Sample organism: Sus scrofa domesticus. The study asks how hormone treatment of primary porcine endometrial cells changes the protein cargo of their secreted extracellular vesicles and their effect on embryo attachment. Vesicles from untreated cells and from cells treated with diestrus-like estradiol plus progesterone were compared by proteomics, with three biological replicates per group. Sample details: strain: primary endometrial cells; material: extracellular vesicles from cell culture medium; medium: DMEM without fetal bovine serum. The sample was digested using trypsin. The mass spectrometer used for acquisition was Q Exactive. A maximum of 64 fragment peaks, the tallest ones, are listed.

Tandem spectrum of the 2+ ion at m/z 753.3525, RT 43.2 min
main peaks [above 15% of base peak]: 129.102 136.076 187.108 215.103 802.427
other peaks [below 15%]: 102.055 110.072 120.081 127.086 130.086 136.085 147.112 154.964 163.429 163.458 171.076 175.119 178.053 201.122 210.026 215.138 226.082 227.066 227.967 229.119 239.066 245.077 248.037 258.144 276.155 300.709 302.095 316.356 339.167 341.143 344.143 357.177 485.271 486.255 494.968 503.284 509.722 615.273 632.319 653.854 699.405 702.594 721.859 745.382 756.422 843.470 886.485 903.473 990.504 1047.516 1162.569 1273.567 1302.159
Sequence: DVEDGSTGLEQVEK
How sure: confident
Calculated mass: 1504.6893 Da; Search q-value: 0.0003; Residues the ladder does not order: D1-V2, G8-L9, Q11-V12
Fragment assignments:
mz,ion
147.112,y1
276.155,y2
503.284,y4
632.319,y5
802.427,y7
903.473,y8
990.504,y9
1047.516,y10
1162.569,y11
215.103,b2
344.143,b3
129.102,y1-H2O
130.086,y1-NH3
258.144,y2-H2O
485.271,y4-H2O
486.255,y4-NH3
1273.567,y12-H2O
187.108,a2
201.122,internal VE-CO
227.066,internal ED-H2O
229.119,internal VE
245.077,internal ED
302.095,internal EDG
339.167,internal EQV-H2O
357.177,internal EQV
102.055,E immonium